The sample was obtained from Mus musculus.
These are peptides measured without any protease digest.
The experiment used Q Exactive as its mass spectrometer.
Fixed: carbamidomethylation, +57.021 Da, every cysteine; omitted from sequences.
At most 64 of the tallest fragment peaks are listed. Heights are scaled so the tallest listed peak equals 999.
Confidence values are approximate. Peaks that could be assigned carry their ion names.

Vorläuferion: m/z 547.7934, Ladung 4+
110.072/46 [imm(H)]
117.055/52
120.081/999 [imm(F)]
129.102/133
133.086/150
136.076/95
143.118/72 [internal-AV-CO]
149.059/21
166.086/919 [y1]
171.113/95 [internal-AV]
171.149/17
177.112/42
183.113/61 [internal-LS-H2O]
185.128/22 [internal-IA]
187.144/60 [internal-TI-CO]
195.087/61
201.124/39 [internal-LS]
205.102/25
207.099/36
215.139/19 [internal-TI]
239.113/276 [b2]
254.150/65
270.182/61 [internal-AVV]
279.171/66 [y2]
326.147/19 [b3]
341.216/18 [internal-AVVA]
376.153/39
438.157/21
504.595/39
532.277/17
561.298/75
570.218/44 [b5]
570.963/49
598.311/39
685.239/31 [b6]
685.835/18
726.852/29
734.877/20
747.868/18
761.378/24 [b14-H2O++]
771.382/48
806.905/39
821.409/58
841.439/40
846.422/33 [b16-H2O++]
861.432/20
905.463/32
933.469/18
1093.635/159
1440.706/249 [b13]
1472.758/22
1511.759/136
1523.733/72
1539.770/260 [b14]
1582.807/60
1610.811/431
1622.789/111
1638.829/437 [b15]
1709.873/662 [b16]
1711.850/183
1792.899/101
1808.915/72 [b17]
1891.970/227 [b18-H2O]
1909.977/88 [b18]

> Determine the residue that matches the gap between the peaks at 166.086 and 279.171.
The match is leucine or isoleucine (L/I): gap 113.085, residue mass 113.084.

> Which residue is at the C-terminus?
Phenylalanine [F].

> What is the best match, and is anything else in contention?
THSEDDKDLSKIAVVAVTIF
Assignment confidence: 99%

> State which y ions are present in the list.
y1 and y2.